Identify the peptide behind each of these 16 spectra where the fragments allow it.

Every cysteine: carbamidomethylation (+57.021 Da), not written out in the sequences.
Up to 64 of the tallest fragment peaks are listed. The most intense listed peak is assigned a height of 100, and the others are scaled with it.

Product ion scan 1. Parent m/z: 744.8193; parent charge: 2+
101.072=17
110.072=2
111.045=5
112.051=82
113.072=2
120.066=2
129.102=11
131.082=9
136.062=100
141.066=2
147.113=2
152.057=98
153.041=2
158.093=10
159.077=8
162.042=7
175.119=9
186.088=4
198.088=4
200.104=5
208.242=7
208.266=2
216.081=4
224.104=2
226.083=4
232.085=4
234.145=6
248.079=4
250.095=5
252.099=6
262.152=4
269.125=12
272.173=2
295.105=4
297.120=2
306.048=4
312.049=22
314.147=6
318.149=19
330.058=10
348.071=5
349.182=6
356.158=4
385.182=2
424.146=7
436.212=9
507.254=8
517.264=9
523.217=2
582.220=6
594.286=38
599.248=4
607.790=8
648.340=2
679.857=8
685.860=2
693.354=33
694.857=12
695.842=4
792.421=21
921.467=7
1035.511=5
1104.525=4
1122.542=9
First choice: S(ph)AQSNEVVSASSSR (50%); SAQS(ph)NEVVSASSSR (50%)
The peaks do not settle the modification site.
Neutral mass: 1487.624 Da
Ion assignments (first sequence):
101.072=17 [immonium Q]
110.072=2 [unassigned]
111.045=5 [unassigned]
112.051=82 [unassigned]
113.072=2 [unassigned]
120.066=2 [unassigned]
129.102=11 [unassigned]
131.082=9 [unassigned]
136.062=100 [unassigned]
141.066=2 [b2-H3PO4]
147.113=2 [unassigned]
152.057=98 [unassigned]
153.041=2 [unassigned]
158.093=10 [y1-NH3]
159.077=8 [unassigned]
162.042=7 [unassigned]
175.119=9 [y1]
186.088=4 [unassigned]
198.088=4 [unassigned]
200.104=5 [unassigned]
208.242=7 [unassigned]
208.266=2 [unassigned]
216.081=4 [unassigned]
224.104=2 [unassigned]
226.083=4 [unassigned]
232.085=4 [unassigned]
234.145=6 [unassigned]
248.079=4 [unassigned]
250.095=5 [unassigned]
252.099=6 [unassigned]
262.152=4 [y2]
269.125=12 [b3-H3PO4]
272.173=2 [unassigned]
295.105=4 [unassigned]
297.120=2 [unassigned]
306.048=4 [unassigned]
312.049=22 [unassigned]
314.147=6 [unassigned]
318.149=19 [unassigned]
330.058=10 [unassigned]
348.071=5 [unassigned]
349.182=6 [y3]
356.158=4 [b4-H3PO4]
385.182=2 [unassigned]
424.146=7 [unassigned]
436.212=9 [y4]
507.254=8 [y5]
517.264=9 [unassigned]
523.217=2 [unassigned]
582.220=6 [unassigned]
594.286=38 [y6]
599.248=4 [b6-H3PO4]
607.790=8 [unassigned]
648.340=2 [unassigned]
679.857=8 [unassigned]
685.860=2 [unassigned]
693.354=33 [y7]
694.857=12 [unassigned]
695.842=4 [unassigned]
792.421=21 [y8]
921.467=7 [y9]
1035.511=5 [y10]
1104.525=4 [y11-H2O]
1122.542=9 [y11]

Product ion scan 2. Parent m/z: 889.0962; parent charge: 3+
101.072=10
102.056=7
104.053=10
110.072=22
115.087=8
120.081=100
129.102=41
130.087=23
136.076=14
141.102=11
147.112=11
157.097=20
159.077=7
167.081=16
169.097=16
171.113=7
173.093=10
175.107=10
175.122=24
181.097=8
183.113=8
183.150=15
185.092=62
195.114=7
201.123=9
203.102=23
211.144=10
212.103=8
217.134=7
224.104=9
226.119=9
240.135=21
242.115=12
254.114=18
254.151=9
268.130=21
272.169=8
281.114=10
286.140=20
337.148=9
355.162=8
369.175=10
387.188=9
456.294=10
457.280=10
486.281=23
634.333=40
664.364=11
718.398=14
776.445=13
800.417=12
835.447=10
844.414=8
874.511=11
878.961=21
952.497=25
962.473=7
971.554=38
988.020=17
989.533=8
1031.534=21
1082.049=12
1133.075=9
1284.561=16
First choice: not identified
Neutral mass: 2664.267 Da

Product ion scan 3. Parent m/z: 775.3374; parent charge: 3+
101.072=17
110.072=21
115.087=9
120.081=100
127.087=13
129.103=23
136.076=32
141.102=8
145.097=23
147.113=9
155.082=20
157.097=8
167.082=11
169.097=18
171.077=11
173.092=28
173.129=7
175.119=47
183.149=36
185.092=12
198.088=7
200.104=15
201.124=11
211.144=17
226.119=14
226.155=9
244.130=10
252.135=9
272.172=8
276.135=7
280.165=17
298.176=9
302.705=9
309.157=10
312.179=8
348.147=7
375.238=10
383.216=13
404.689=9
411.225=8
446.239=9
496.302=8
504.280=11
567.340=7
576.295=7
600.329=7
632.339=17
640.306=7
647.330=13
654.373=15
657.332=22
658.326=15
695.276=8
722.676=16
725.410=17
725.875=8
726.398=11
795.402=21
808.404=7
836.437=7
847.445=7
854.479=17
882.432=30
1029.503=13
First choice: YTHS(ph)HSISTSNFSYQETVR (45%); YTHSHS(ph)ISTSNFSYQETVR (35%); YT(ph)HSHSISTSNFSYQETVR (15%)
The peaks do not settle the modification site.
Neutral mass: 2322.990 Da
Ion assignments (first sequence):
101.072=17 [immonium Q]
110.072=21 [immonium H]
115.087=9 [unassigned]
120.081=100 [immonium F]
127.087=13 [unassigned]
129.103=23 [unassigned]
136.076=32 [immonium Y]
141.102=8 [unassigned]
145.097=23 [unassigned]
147.113=9 [unassigned]
155.082=20 [unassigned]
157.097=8 [unassigned]
167.082=11 [unassigned]
169.097=18 [unassigned]
171.077=11 [unassigned]
173.092=28 [unassigned]
173.129=7 [unassigned]
175.119=47 [y1]
183.149=36 [unassigned]
185.092=12 [unassigned]
198.088=7 [unassigned]
200.104=15 [unassigned]
201.124=11 [unassigned]
211.144=17 [unassigned]
226.119=14 [unassigned]
226.155=9 [unassigned]
244.130=10 [y4-NH3 2+]
252.135=9 [unassigned]
272.172=8 [unassigned]
276.135=7 [unassigned]
280.165=17 [unassigned]
298.176=9 [unassigned]
302.705=9 [unassigned]
309.157=10 [unassigned]
312.179=8 [unassigned]
348.147=7 [b6-H3PO4 2+]
375.238=10 [y3]
383.216=13 [unassigned]
404.689=9 [b7-H3PO4 2+]
411.225=8 [unassigned]
446.239=9 [unassigned]
496.302=8 [unassigned]
504.280=11 [y4]
567.340=7 [unassigned]
576.295=7 [unassigned]
600.329=7 [unassigned]
632.339=17 [y5]
640.306=7 [unassigned]
647.330=13 [unassigned]
654.373=15 [unassigned]
657.332=22 [unassigned]
658.326=15 [unassigned]
695.276=8 [unassigned]
722.676=16 [unassigned]
725.410=17 [unassigned]
725.875=8 [unassigned]
726.398=11 [unassigned]
795.402=21 [y6]
808.404=7 [unassigned]
836.437=7 [unassigned]
847.445=7 [unassigned]
854.479=17 [unassigned]
882.432=30 [y7]
1029.503=13 [y8]

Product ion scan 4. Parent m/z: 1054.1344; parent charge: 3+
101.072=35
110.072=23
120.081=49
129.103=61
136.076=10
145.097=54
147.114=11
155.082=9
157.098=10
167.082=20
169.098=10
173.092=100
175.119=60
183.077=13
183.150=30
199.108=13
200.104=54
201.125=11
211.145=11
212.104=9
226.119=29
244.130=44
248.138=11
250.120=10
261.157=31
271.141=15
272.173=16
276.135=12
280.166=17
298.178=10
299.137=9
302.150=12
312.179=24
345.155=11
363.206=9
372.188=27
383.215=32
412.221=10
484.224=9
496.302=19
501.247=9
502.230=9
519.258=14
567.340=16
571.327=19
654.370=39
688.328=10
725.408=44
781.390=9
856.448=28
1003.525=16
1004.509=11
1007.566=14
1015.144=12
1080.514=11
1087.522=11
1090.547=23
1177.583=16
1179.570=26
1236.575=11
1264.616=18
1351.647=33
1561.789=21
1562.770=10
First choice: TAAQFSVS(ph)PSTFQS(ph)PISSSSFMASALAHR (50%); TAAQFSVSPS(ph)TFQS(ph)PISSSSFMASALAHR (20%); TAAQFSVSPST(ph)FQS(ph)PISSSSFMASALAHR (10%); TAAQFSVS(ph)PS(ph)TFQSPISSSSFMASALAHR (10%)
The peaks do not settle the modification site.
Neutral mass: 3159.381 Da
Ion assignments (first sequence):
101.072=35 [immonium Q]
110.072=23 [immonium H]
120.081=49 [immonium F]
129.103=61 [unassigned]
136.076=10 [unassigned]
145.097=54 [a2]
147.114=11 [unassigned]
155.082=9 [b2-H2O]
157.098=10 [unassigned]
167.082=20 [unassigned]
169.098=10 [unassigned]
173.092=100 [b2]
175.119=60 [y1]
183.077=13 [unassigned]
183.150=30 [internal PI-CO]
199.108=13 [unassigned]
200.104=54 [internal AQ]
201.125=11 [internal IS]
211.145=11 [internal PI]
212.104=9 [unassigned]
226.119=29 [b3-H2O]
244.130=44 [b3]
248.138=11 [internal QF-CO]
250.120=10 [unassigned]
261.157=31 [unassigned]
271.141=15 [internal AAQ]
272.173=16 [unassigned]
276.135=12 [internal QF]
280.166=17 [internal PIS-H2O]
298.178=10 [internal PIS]
299.137=9 [unassigned]
302.150=12 [unassigned]
312.179=24 [y2]
345.155=11 [unassigned]
363.206=9 [y7 2+]
372.188=27 [b4]
383.215=32 [y3]
412.221=10 [unassigned]
484.224=9 [unassigned]
496.302=19 [y4]
501.247=9 [b5-H2O]
502.230=9 [b5-NH3]
519.258=14 [b5]
567.340=16 [y5]
571.327=19 [unassigned]
654.370=39 [y6]
688.328=10 [b7-NH3]
725.408=44 [y7]
781.390=9 [y15 2+]
856.448=28 [y8]
1003.525=16 [y9]
1004.509=11 [unassigned]
1007.566=14 [unassigned]
1015.144=12 [unassigned]
1080.514=11 [unassigned]
1087.522=11 [unassigned]
1090.547=23 [y10]
1177.583=16 [y11]
1179.570=26 [unassigned]
1236.575=11 [unassigned]
1264.616=18 [y12]
1351.647=33 [y13]
1561.789=21 [y15]
1562.770=10 [y15 isotope]

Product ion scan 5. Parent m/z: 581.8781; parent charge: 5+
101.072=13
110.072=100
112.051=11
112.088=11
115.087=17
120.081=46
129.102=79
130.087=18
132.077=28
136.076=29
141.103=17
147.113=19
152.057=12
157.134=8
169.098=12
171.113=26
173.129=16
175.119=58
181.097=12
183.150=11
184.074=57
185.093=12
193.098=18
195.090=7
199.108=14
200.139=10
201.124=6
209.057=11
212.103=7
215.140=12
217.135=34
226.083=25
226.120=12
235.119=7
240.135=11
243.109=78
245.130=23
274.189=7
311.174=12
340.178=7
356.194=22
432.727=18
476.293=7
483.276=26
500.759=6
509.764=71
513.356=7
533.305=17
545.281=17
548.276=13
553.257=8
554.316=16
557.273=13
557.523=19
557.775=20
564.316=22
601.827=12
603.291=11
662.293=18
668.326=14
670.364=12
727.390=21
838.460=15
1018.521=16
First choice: no peptide assigned
Neutral mass: 2904.354 Da

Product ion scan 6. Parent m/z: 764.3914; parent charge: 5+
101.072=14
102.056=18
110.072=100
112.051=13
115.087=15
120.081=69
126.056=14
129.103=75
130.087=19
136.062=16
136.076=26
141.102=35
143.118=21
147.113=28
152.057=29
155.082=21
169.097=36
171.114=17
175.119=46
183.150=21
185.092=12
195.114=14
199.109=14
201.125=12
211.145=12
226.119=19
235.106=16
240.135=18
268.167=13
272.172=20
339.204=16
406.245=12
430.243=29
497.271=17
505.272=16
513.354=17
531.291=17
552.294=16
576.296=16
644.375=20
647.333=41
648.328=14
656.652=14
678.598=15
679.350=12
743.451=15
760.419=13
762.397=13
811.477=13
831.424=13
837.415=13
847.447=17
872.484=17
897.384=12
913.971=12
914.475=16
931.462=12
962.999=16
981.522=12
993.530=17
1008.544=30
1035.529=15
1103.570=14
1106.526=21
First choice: unidentified
Neutral mass: 3816.921 Da

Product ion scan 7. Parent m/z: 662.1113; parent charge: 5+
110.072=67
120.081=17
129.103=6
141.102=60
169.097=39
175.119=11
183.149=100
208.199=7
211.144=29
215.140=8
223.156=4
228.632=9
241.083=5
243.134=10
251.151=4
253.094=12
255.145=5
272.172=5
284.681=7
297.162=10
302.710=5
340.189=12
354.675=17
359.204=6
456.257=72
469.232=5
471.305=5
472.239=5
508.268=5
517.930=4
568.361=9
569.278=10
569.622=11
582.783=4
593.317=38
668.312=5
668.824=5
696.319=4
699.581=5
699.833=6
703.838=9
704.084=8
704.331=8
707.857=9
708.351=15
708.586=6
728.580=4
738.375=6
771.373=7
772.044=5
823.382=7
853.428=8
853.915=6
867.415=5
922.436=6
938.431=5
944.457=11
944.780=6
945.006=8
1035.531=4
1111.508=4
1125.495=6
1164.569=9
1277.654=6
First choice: PAPIEEGSNT(ph)PGRQSPGHHIELVDDHPSPR (40%); PAPIEEGSNTPGRQS(ph)PGHHIELVDDHPSPR (40%); PAPIEEGS(ph)NTPGRQSPGHHIELVDDHPSPR (20%)
The peaks do not settle the modification site.
Neutral mass: 3305.520 Da
Ion assignments (first sequence):
110.072=67 [immonium H]
120.081=17 [unassigned]
129.103=6 [unassigned]
141.102=60 [a2]
169.097=39 [b2]
175.119=11 [y1]
183.149=100 [internal PI-CO]
208.199=7 [unassigned]
211.144=29 [internal PI]
215.140=8 [internal IE-CO]
223.156=4 [internal HI-CO]
228.632=9 [y4 2+]
241.083=5 [unassigned]
243.134=10 [internal IE]
251.151=4 [internal HI]
253.094=12 [internal DH]
255.145=5 [y2-NH3]
272.172=5 [y2]
284.681=7 [unassigned]
297.162=10 [y5 2+]
302.710=5 [unassigned]
340.189=12 [internal PIE]
354.675=17 [y6 2+]
359.204=6 [y3]
456.257=72 [y4]
469.232=5 [internal PIEE]
471.305=5 [unassigned]
472.239=5 [y12 3+]
508.268=5 [unassigned]
517.930=4 [y13 3+]
568.361=9 [unassigned]
569.278=10 [y15 3+]
569.622=11 [y15 3+ isotope]
582.783=4 [y10 2+]
593.317=38 [y5]
668.312=5 [unassigned]
668.824=5 [unassigned]
696.319=4 [unassigned]
699.581=5 [unassigned]
699.833=6 [unassigned]
703.838=9 [unassigned]
704.084=8 [unassigned]
704.331=8 [unassigned]
707.857=9 [y12 2+]
708.351=15 [y6]
708.586=6 [unassigned]
728.580=4 [unassigned]
738.375=6 [unassigned]
771.373=7 [unassigned]
772.044=5 [unassigned]
823.382=7 [y7]
853.428=8 [y15 2+]
853.915=6 [unassigned]
867.415=5 [unassigned]
922.436=6 [y8]
938.431=5 [unassigned]
944.457=11 [unassigned]
944.780=6 [unassigned]
945.006=8 [unassigned]
1035.531=4 [y9]
1111.508=4 [unassigned]
1125.495=6 [unassigned]
1164.569=9 [y10]
1277.654=6 [y11]

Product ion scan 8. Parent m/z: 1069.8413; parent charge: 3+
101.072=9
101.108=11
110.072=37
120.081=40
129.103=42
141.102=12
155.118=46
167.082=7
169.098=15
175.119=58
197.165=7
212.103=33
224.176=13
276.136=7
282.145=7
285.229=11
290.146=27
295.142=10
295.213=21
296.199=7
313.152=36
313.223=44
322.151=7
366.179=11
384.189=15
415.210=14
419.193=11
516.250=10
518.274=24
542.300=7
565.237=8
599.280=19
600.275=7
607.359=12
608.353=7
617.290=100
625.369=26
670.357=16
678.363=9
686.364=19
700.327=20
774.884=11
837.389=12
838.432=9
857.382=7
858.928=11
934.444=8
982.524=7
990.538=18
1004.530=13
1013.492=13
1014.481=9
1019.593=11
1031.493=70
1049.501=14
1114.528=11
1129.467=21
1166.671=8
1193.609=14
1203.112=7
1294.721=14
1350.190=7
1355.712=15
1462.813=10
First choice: unassigned
Neutral mass: 3206.502 Da

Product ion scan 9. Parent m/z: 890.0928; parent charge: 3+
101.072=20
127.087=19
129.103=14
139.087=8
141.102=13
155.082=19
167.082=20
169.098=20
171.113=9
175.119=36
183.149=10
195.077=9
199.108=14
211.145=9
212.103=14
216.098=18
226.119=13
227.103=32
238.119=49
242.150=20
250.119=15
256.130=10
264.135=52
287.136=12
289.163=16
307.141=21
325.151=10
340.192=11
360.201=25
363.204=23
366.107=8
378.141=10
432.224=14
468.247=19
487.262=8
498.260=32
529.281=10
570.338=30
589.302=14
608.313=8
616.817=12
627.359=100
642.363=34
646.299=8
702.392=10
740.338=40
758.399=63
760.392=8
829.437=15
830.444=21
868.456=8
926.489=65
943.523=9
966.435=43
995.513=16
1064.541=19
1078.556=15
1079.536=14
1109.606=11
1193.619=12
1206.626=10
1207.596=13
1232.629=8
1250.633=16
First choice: LPS(ph)PPPAPEIQIGPTS(ph)PAMGPIANR (98%)
Matched intensity: 70% | Neutral mass: 2667.257 Da
Ion assignments:
101.072=20 [immonium Q]
127.087=19 [internal GP-CO]
129.103=14 [unassigned]
139.087=8 [unassigned]
141.102=13 [internal PA-CO]
155.082=19 [internal GP]
167.082=20 [unassigned]
169.098=20 [internal PA]
171.113=9 [internal IG]
175.119=36 [y1]
183.149=10 [a2]
195.077=9 [unassigned]
199.108=14 [internal PT]
211.145=9 [b2]
212.103=14 [unassigned]
216.098=18 [unassigned]
226.119=13 [unassigned]
227.103=32 [internal PE]
238.119=49 [internal GPT-H2O]
242.150=20 [internal IQ]
250.119=15 [unassigned]
256.130=10 [internal GPT]
264.135=52 [unassigned]
287.136=12 [unassigned]
289.163=16 [y2]
307.141=21 [unassigned]
325.151=10 [unassigned]
340.192=11 [internal PEI]
360.201=25 [y3]
363.204=23 [internal PPPA]
366.107=8 [internal PTS(ph)]
378.141=10 [b3]
432.224=14 [unassigned]
468.247=19 [internal PEIQ]
487.262=8 [unassigned]
498.260=32 [y10-H3PO4 2+]
529.281=10 [unassigned]
570.338=30 [y5]
589.302=14 [internal PPPAPE]
608.313=8 [unassigned]
616.817=12 [unassigned]
627.359=100 [y6]
642.363=34 [b7-H3PO4]
646.299=8 [y12 2+]
702.392=10 [unassigned]
740.338=40 [b7]
758.399=63 [y7]
760.392=8 [unassigned]
829.437=15 [y8]
830.444=21 [unassigned]
868.456=8 [b9-H3PO4]
926.489=65 [y9]
943.523=9 [unassigned]
966.435=43 [b9]
995.513=16 [y10-H3PO4]
1064.541=19 [unassigned]
1078.556=15 [unassigned]
1079.536=14 [unassigned]
1109.606=11 [b11-H3PO4]
1193.619=12 [y12-H3PO4]
1206.626=10 [unassigned]
1207.596=13 [unassigned]
1232.629=8 [unassigned]
1250.633=16 [y13-H3PO4]

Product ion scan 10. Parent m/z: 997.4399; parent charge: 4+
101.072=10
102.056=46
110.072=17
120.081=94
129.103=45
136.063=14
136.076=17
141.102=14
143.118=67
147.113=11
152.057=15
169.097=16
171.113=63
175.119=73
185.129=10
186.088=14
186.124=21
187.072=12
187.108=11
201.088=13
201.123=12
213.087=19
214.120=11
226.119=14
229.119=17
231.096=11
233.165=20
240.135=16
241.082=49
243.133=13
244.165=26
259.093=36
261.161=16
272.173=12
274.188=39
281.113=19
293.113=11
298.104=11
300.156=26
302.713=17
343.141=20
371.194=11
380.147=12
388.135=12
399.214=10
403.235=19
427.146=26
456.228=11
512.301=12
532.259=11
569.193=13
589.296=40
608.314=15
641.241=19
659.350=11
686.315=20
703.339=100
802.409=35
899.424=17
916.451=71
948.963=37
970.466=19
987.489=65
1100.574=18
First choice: unidentified
Neutral mass: 3985.730 Da

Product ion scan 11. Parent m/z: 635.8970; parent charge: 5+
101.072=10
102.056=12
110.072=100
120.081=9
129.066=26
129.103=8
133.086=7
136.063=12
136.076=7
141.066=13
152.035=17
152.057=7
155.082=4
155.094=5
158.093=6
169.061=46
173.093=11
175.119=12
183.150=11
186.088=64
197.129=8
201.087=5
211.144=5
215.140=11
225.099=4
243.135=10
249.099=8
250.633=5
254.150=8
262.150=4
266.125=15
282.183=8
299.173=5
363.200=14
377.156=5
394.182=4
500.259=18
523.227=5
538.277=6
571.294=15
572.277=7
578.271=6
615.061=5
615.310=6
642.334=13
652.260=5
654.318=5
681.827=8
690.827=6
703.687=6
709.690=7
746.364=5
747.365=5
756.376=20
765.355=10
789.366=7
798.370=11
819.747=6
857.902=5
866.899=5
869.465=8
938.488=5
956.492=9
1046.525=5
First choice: no reliable match
Neutral mass: 3174.449 Da

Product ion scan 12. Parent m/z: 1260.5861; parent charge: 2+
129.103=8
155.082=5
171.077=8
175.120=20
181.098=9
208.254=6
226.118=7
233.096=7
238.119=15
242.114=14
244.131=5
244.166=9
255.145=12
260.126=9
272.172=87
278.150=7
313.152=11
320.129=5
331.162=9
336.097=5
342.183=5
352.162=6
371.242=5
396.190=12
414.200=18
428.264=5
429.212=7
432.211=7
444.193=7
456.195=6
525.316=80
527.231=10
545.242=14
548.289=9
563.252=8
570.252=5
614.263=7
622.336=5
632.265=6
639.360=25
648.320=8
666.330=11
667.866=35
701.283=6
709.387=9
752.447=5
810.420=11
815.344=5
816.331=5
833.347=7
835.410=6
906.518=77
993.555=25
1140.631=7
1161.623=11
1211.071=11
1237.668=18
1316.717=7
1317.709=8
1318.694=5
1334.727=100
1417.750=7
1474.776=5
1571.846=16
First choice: TSAATMSSNPGT(ph)PPFSPGLNPGVPR (99%)
Matched intensity: 78% | Neutral mass: 2519.158 Da
Ion assignments:
129.103=8 [unassigned]
155.082=5 [internal PG]
171.077=8 [b2-H2O]
175.120=20 [y1]
181.098=9 [unassigned]
208.254=6 [unassigned]
226.118=7 [internal AAT-H2O]
233.096=7 [internal TM]
238.119=15 [unassigned]
242.114=14 [b3-H2O]
244.131=5 [internal AAT]
244.166=9 [unassigned]
255.145=12 [y2-NH3]
260.126=9 [b3]
272.172=87 [y2]
278.150=7 [unassigned]
313.152=11 [b4-H2O]
320.129=5 [internal TMS]
331.162=9 [b4]
336.097=5 [internal PGT(ph)]
342.183=5 [internal PPF]
352.162=6 [unassigned]
371.242=5 [y3]
396.190=12 [unassigned]
414.200=18 [b5-H2O]
428.264=5 [y4]
429.212=7 [internal PPFS]
432.211=7 [b5]
444.193=7 [unassigned]
456.195=6 [unassigned]
525.316=80 [y5]
527.231=10 [unassigned]
545.242=14 [b6-H2O]
548.289=9 [unassigned]
563.252=8 [b6]
570.252=5 [unassigned]
614.263=7 [unassigned]
622.336=5 [y6-NH3]
632.265=6 [unassigned]
639.360=25 [y6]
648.320=8 [unassigned]
666.330=11 [unassigned]
667.866=35 [y13 2+]
701.283=6 [unassigned]
709.387=9 [y14-H3PO4 2+]
752.447=5 [y7]
810.420=11 [unassigned]
815.344=5 [unassigned]
816.331=5 [unassigned]
833.347=7 [b9-H2O]
835.410=6 [y16 2+]
906.518=77 [y9]
993.555=25 [y10]
1140.631=7 [y11]
1161.623=11 [unassigned]
1211.071=11 [unassigned]
1237.668=18 [y12]
1316.717=7 [y13-H2O]
1317.709=8 [y13-NH3]
1318.694=5 [y13-NH3 isotope]
1334.727=100 [y13]
1417.750=7 [unassigned]
1474.776=5 [y15-H3PO4]
1571.846=16 [y16-H3PO4]

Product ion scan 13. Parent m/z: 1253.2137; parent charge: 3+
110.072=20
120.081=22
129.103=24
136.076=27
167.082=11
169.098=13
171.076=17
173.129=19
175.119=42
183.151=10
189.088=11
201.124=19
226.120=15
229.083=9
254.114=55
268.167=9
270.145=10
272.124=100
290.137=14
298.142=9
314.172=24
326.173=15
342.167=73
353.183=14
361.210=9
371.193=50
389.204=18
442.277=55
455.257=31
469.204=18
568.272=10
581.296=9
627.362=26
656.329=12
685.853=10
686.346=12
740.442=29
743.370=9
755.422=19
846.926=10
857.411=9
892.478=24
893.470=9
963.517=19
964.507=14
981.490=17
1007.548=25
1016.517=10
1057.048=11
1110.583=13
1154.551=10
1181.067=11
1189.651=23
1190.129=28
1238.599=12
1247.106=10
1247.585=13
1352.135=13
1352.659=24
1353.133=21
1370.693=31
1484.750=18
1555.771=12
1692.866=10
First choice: none found
Neutral mass: 3756.619 Da

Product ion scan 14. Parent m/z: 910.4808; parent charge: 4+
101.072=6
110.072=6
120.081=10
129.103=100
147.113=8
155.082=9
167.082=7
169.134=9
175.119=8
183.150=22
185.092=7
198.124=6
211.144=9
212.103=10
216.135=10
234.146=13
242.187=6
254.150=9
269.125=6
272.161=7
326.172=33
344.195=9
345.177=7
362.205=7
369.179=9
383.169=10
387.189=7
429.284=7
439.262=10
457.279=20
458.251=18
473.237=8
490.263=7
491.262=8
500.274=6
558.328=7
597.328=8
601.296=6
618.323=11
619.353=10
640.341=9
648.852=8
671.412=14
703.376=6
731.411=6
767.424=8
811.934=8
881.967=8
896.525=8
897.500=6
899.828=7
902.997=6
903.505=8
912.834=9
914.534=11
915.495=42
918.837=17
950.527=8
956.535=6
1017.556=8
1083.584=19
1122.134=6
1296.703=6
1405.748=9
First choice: unknown
Neutral mass: 3637.894 Da

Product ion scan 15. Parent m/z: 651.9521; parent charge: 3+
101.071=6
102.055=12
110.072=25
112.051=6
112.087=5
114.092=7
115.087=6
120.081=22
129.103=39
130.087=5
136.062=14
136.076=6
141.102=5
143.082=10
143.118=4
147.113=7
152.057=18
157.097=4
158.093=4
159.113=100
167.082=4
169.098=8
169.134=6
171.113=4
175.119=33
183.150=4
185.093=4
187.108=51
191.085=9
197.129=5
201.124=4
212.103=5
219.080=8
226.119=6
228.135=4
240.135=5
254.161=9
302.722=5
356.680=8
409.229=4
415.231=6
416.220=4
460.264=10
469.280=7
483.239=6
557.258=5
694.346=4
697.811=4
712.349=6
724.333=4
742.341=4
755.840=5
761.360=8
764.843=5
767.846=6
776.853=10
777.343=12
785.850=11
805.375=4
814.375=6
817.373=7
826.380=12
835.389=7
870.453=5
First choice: no confident match
Neutral mass: 1952.834 Da

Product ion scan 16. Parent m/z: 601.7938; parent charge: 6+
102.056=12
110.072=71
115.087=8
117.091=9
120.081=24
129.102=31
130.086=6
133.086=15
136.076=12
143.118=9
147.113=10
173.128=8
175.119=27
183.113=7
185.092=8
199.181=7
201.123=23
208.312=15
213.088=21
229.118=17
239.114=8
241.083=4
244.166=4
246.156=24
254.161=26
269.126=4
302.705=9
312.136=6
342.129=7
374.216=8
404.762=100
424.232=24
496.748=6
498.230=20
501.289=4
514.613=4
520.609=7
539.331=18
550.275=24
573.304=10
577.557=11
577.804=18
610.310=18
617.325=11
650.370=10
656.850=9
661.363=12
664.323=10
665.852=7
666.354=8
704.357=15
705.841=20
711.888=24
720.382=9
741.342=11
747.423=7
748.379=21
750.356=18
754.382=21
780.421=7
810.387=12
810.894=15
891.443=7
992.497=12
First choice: unidentified
Neutral mass: 3604.719 Da

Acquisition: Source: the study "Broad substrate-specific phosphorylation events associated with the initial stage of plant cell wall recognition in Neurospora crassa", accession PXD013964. Organism(s): Neurospora crassa. Instrument of acquisition: Q Exactive.